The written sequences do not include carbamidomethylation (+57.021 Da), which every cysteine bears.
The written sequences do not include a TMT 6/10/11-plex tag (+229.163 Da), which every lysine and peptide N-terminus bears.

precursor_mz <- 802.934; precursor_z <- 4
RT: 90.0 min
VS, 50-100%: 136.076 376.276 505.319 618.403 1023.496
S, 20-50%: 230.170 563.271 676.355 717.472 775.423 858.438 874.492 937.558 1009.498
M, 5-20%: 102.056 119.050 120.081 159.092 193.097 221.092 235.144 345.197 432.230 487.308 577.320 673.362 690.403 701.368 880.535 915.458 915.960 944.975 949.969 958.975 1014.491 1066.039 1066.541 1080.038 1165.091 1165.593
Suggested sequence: DSMIVVWERPASDGGSEILGYVLEK (99%)
Mods: only the fixed ones | Calculated mass: 3207.6891 Da | Intensity explained: 89% | Bonds covered: 18 of 24 | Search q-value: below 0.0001 | Protein match: Titin (Ttn, A2ASS6) | Order not shown by the fragments: W7-R9, P10-D13
What each peak is:
m/z 376.28: y1
m/z 505.32: y2
m/z 618.40: y3
m/z 717.47: y4
m/z 880.54: y5
m/z 937.56: y6
m/z 690.40: y10^2
m/z 345.20: b1
m/z 432.23: b2
m/z 563.27: b3
m/z 676.36: b4
m/z 775.42: b5
m/z 874.49: b6
m/z 673.36: b9^2
m/z 858.44: b13^2
m/z 915.46: b15^2
m/z 958.98: b16^2
m/z 1023.50: b17^2
m/z 1080.04: b18^2
m/z 1165.09: b20^2
m/z 487.31: y2-18
m/z 949.97: b16-18^2
m/z 1014.49: b17-18^2
m/z 193.10: GY-28 internal
m/z 221.09: GY internal
m/z 102.06: immonium E
m/z 136.08: immonium Y
m/z 159.09: immonium W
m/z 230.17: whole tag
m/z 915.96: b15^2+i
m/z 1165.59: b20^2+i

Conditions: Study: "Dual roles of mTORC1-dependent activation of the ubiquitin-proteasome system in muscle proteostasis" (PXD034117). The sample analysed here came from Mus musculus. Digest: trypsin. For these measurements the instrument was Q Exactive HF.